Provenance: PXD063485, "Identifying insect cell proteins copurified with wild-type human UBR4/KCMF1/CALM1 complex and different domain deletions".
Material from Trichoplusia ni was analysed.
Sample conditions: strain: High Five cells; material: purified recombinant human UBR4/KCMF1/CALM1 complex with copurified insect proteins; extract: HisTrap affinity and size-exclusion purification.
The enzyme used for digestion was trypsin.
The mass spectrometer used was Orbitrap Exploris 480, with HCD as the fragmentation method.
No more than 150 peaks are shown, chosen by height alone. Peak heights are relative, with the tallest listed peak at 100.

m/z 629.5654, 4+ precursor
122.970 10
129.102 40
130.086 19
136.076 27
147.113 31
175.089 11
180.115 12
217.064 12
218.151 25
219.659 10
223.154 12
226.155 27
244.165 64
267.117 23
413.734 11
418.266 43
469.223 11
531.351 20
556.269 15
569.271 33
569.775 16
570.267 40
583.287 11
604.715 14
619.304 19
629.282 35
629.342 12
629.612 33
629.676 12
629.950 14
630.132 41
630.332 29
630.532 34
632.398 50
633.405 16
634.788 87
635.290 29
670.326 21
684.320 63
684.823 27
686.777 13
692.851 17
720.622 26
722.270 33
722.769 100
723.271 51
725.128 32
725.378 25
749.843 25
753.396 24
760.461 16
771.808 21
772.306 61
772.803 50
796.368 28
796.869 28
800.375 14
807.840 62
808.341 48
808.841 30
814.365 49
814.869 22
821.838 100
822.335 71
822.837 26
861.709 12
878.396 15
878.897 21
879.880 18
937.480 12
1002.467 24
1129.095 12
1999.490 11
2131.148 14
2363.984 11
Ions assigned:
* 147.113 = y1
* 218.151 = y2
* 418.266 = y4
* 531.351 = y5
* 632.398 = y6
* 760.461 = y7
* 1002.467 = b9
* 570.267 = b10^2+
* 634.788 = b11^2+
* 684.320 = b12^2+
* 749.843 = b13^2+
* 814.365 = b14^2+
* 878.396 = b15^2+
* 129.102 = y1-18
* 130.086 = y1-17
* 175.089 = a2
* 633.405 = y6 M+1
* 635.290 = b11^2+ M+1
* 684.823 = b12^2+ M+1
* 814.869 = b14^2+ M+1
* 878.897 = b15^2+ M+1
Top hit: MAENDRTAIHEVMEQQTISIAK - secure
Modified residues: none
Formula: C104H175N31O37S2
Calculated mass: 2514.2207 Da
Mass error: +4.7 ppm
Intensity explained: 31%
Source protein: DNA replication licensing factor MCM7 (LOC113492876, A0A7E5VDN0)
Residues: 450-471
Organism: Trichoplusia ni
Observed mass: 2514.232 Da
Order not shown by the fragments: M1-I9, S19-I20